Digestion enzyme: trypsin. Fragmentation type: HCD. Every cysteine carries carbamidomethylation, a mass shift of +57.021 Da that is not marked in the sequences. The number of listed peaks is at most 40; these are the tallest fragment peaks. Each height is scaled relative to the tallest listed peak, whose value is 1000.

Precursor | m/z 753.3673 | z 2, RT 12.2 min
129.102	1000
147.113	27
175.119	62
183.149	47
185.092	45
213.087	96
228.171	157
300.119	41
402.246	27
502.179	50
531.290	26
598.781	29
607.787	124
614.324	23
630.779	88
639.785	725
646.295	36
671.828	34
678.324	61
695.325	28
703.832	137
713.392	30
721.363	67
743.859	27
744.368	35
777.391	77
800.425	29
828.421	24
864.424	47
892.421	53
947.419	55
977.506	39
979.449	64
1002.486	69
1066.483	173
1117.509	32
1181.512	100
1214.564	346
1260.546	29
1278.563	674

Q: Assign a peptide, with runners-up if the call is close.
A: VKPDSSDVM(+15.99)ENIR
Certainty: 0.99

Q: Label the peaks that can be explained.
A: y(11)^2+ (639.785) | y(11) (1278.563) | y(11)-CH4SO (1214.564) | y(9) (1066.483) | b(2) (228.171) | y(12)^2+ (703.832) | y(11)-CH4SO^2+ (607.787) | y(10) (1181.512) | int. PD (213.087) | y(11)-H2O^2+ (630.779) | y(6) (777.391) | y(9)-CH4SO (1002.486) | precursor-CH4SO^2+ (721.363) | y(8) (979.449) | y(1) (175.119) | y(5) (678.324) | y(7) (892.421) | int. PDSSD (502.179) | int. PD-CO (185.092) | int. PDS (300.119) | precursor-H2O^2+ (744.368) | y(10)-CH4SO (1117.509) | y(6)-CH4SO (713.392) | y(11)-H2O (1260.546) | y(12)-NH3^2+ (695.325) | y(3) (402.246) | y(4) (531.290) | y(7)-CH4SO (828.421) | y(5)-CH4SO (614.324)

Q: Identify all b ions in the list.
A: b2.